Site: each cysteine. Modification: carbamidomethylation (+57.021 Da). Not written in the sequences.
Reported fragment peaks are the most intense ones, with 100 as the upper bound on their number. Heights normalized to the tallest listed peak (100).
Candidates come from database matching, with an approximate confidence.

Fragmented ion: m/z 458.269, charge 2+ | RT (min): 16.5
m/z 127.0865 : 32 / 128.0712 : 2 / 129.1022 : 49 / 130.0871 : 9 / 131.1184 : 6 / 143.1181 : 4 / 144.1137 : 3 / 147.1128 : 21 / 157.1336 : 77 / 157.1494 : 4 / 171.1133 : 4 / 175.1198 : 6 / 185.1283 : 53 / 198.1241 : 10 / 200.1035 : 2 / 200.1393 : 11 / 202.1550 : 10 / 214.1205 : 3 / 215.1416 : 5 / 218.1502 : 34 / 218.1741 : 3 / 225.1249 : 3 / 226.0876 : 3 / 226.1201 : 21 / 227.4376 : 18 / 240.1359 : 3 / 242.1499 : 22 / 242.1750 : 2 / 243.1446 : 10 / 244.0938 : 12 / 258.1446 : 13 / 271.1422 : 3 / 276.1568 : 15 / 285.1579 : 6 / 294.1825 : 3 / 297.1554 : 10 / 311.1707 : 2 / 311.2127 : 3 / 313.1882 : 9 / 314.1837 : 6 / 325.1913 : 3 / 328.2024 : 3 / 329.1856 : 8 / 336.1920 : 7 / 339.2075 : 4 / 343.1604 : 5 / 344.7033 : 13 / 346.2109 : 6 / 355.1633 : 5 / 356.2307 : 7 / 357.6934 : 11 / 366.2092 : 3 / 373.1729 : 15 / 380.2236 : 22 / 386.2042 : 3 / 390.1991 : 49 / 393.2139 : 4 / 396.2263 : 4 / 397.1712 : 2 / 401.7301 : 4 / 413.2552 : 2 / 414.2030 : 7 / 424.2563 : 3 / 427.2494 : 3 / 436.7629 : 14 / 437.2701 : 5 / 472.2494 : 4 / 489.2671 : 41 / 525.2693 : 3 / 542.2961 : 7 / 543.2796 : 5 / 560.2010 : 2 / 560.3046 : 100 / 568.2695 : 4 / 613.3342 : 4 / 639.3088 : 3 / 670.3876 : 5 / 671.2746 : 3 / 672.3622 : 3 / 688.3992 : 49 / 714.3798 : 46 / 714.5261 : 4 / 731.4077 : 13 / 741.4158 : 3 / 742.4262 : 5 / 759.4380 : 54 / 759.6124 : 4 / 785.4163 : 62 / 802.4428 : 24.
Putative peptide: IAK(carb)AVNEK (prob. 80%); or (carb)-IAKAVNEK (prob. 5%)
Positional isomers that this scan does not fully resolve.
Taxon: Homo sapiens
Fragment matches for the leading candidate: 129.10 -> y1-H2O, 130.09 -> y1-NH3, 143.12 -> int(AV-CO), 147.11 -> y1, 157.13 -> a2, 171.11 -> int(AV), 185.13 -> b2, 214.12 -> int(VN), 243.14 -> int(AK(carb)), 244.09 -> int(NE), 258.14 -> y2-H2O, 276.16 -> y2, 285.16 -> int(AVN), 314.18 -> int(AK(carb)A), 339.21 -> b3-NH3, 343.16 -> int(VNE), 356.23 -> b3, 357.69 -> y6-NH3^2+, 366.21 -> y6^2+, 373.17 -> y3-NH3, 390.20 -> y3, 393.21 -> y7-NH3^2+, 401.73 -> y7^2+, 489.27 -> y4, 542.30 -> y5-H2O, 543.28 -> y5-NH3, 560.30 -> y5, 714.38 -> y6-NH3, 731.41 -> y6, 785.42 -> y7-NH3, 802.44 -> y7

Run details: Material from Homo sapiens was analysed. Sample details: strain: HEK293T; material: cells; genotype: nuclear polyG-EGFP overexpression; treatment: transfection with polyG-EGFP plasmid; time: 48 hours post transfection; extract: purified sarcosyl-insoluble inclusion fraction. The protease here was trypsin. The instrument in this experiment was timsTOF Pro; ions were fragmented by HCD.